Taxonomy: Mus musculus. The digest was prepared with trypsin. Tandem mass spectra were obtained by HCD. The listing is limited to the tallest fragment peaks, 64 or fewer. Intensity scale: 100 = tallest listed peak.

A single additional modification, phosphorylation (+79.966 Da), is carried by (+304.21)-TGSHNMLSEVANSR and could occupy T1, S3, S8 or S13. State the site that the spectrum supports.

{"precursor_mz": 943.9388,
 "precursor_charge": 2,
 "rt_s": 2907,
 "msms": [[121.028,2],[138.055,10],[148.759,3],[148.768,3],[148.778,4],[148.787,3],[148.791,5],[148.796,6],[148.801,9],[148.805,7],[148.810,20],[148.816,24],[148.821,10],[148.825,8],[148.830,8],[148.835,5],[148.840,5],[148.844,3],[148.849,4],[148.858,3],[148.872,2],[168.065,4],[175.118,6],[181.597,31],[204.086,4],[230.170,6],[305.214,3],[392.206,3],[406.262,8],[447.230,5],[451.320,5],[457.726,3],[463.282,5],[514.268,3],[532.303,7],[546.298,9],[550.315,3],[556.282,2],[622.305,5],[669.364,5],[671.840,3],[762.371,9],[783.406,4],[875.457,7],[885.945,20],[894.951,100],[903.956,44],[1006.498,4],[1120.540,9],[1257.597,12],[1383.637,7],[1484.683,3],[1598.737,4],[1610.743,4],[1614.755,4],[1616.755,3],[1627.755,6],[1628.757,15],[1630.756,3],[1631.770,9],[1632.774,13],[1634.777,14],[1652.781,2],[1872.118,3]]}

It is on S3, making the peptide (+304.21)-TGS(+79.97)HNMLSEVANSR. Checked against b1 at 406.262 and b2 at 463.282: S3 fits, no fit for T1. The fragment evidence, y7 at 762.371, y10 at 1120.540 and y11 at 1257.597, agrees with S3 but not with S8. The modification must be on S3, not on S13, to fit y7 at 762.371, y10 at 1120.540 and y11 at 1257.597.

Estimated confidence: secure
Annotated peaks: 894.95 = prec-H3PO4²⁺ | 1257.60 = y11 | 762.37 = y7 | 1120.54 = y10 | 546.30 = y5 | 406.26 = b1 | 532.30 = b3-H3PO4 | 1383.64 = y13-H3PO4 | 875.46 = y8 | 175.12 = y1 | 622.31 = b9-H3PO4²⁺ | 463.28 = b2 | 447.23 = y4 | 669.36 = b4-H3PO4 | 1006.50 = y9 | 783.41 = b5-H3PO4 | 671.84 = b10-H3PO4²⁺ | 514.27 = b7-H3PO4²⁺ | 305.21 = tag ion